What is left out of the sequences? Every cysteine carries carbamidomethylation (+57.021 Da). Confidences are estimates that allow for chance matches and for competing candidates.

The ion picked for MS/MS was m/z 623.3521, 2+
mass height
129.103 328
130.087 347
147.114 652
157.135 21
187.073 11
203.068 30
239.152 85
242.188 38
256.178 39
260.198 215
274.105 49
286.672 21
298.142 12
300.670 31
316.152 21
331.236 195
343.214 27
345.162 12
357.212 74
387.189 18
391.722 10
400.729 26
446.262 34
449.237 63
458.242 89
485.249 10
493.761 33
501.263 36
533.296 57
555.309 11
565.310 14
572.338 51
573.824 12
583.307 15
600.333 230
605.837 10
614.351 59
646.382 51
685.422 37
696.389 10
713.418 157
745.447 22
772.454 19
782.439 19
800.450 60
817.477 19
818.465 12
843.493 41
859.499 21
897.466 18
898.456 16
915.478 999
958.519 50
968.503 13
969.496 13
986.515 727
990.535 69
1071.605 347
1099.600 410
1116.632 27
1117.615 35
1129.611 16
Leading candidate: VRMNVLSDALK
Estimated probability: 99%
Mods: none | Chemical formula: C53H96N16O16S | Theoretical neutral mass: 1244.6911 Da | Mass error: -1.2 ppm | Intensity explained: 96% | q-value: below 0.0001 | Protein's organism: Trichoplusia ni | Neutral mass: 1244.690 Da | Order not fixed by the main ion series: none
Matched peaks: y_1 (147.114); y_2 (260.198); y_3 (331.236); y_4 (446.262); y_5 (533.296); y_6 (646.382); y_7 (745.447); y_8 (859.499); y_9 (990.535); y_10²⁺ (573.824); b_2 (256.178); b_4 (501.263); b_5 (600.333); b_5²⁺ (300.670); b_6 (713.418); b_6²⁺ (357.212); b_7 (800.450); b_7²⁺ (400.729); b_8 (915.478); b_8²⁺ (458.242); b_9 (986.515); b_9²⁺ (493.761); b_10 (1099.600); y_1-H2O (129.103); y_1-NH3 (130.087); y_2-H2O (242.188); y_10-NH3 (1129.611); y_10-NH3²⁺ (565.310); b_2-NH3 (239.152); b_5-NH3 (583.307); b_6-NH3 (696.389); b_7-H2O (782.439); b_7-H2O²⁺ (391.722); b_8-H2O (897.466); b_8-NH3 (898.456); b_8-H2O²⁺ (449.237); b_9-H2O (968.503); b_9-NH3 (969.496); b_9-NH3²⁺ (485.249); a_5 (572.338); a_6 (685.422); a_7 (772.454); a_9 (958.519); a_10 (1071.605); parent-H2O²⁺ (614.351); DA internal (187.073); SD internal (203.068); SDA internal (274.105); LSD-H2O internal (298.142); LSD internal (316.152); MNV internal (345.162); LSDA internal (387.189)

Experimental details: Source organism: Trichoplusia ni. Sample details: strain: High Five cells; material: purified recombinant human UBR4/KCMF1/CALM1 complex with copurified insect proteins; extract: HisTrap affinity and size-exclusion purification. The protein sample was treated with trypsin for digestion. The spectra come from Orbitrap Exploris 480, and fragmentation was by HCD.